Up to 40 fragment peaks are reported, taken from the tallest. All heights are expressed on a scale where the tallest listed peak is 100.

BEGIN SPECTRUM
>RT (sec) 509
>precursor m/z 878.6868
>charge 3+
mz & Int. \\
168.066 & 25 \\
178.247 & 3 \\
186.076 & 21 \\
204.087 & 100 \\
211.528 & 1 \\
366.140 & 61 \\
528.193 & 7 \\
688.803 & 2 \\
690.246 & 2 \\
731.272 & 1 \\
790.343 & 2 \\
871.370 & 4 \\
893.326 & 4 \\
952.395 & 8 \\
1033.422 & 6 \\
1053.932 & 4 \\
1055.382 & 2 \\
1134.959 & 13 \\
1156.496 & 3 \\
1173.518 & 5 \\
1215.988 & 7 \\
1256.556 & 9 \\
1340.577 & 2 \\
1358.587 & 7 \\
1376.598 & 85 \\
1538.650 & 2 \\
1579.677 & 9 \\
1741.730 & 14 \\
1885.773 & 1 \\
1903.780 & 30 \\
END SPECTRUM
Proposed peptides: unidentified
Precursor neutral mass: 2633.039 Da

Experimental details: The sample under study is from Homo sapiens. Protease used: trypsin. Spectra were recorded on Orbitrap Fusion Lumos using HCD fragmentation.